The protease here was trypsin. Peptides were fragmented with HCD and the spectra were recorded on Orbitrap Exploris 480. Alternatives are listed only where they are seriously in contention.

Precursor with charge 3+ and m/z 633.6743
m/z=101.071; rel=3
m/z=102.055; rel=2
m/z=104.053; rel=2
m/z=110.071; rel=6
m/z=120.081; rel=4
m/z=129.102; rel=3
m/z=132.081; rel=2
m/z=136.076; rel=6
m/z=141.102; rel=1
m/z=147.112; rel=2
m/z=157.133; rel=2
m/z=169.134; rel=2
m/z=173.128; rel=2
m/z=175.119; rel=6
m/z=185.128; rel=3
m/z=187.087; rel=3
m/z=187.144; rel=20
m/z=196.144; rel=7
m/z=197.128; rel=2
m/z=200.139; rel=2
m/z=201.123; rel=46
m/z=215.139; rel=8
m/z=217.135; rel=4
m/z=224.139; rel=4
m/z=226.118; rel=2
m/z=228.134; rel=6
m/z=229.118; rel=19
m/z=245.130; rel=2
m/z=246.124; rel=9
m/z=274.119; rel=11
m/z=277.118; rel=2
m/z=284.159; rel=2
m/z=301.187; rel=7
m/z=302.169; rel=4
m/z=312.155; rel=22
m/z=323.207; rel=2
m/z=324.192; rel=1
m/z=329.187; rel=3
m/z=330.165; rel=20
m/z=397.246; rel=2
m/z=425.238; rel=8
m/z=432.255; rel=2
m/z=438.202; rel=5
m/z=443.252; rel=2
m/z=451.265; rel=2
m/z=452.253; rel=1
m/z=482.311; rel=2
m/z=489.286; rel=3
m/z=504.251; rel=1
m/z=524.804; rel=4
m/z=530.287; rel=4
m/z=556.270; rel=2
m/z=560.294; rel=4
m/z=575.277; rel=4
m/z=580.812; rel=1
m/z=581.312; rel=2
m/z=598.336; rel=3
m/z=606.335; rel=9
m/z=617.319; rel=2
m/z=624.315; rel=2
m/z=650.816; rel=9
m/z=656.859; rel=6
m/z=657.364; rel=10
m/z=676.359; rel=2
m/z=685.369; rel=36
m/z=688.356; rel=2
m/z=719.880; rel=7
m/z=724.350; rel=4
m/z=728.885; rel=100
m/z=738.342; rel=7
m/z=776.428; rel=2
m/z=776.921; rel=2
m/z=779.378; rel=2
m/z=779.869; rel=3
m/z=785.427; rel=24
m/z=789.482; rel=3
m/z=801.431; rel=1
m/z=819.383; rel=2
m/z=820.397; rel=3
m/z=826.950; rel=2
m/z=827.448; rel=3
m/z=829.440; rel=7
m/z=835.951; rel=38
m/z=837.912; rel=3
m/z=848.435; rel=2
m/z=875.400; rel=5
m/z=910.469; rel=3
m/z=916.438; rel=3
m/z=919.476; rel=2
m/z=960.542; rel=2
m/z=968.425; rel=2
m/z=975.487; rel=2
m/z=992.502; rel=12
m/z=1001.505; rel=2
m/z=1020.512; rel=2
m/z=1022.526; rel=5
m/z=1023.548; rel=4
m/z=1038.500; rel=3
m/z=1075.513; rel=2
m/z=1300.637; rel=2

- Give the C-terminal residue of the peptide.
  Arginine (R)

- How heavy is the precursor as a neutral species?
  First m/z − 1.00728, then × 3: 1898.001 Da.

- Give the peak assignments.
  y(1) (175.119), y(4) (482.311), y(9) 2+ (489.286), y(10) 2+ (524.804), y(11) 2+ (606.335), y(12) 2+ (656.859), y(13) 2+ (685.369), y(14) 2+ (728.885), y(15) 2+ (785.427), y(16) 2+ (835.951), b(2) (229.118), b(3) (330.165), b(4) (443.252), b(5) (530.287), b(7) (688.356), y(9)-NH3 (960.542), y(13)-H2O 2+ (676.359), y(14)-H2O 2+ (719.880), y(15)-H2O 2+ (776.428), y(15)-NH3 2+ (776.921), y(16)-H2O 2+ (826.950), b(3)-H2O (312.155), b(4)-H2O (425.238), b(11)-H2O (1075.513), a(2) (201.123), a(3) (302.169), internal-IT-CO (187.144), internal-IT-H2O (197.128), internal-IT (215.139), imm(Y) (136.076), y(12) 2+ isotope (657.364), y(16)-H2O 2+ isotope (827.448)

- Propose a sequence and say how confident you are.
  DITISGTYAGNPARPLPR (secure)

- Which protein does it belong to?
  Acetyltransferase (RL0823, Q7WYQ8, Rhizobium johnstonii), residues 138 to 155 (shared; other genes: 1).

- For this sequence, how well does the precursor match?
  Calc. m/z 633.6743, error 0.0 ppm.

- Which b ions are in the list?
  b2, b3, b4, b5 and b7.

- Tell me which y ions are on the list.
  y1, y4, y9, y10, y11, y12, y13, y14, y15 and y16.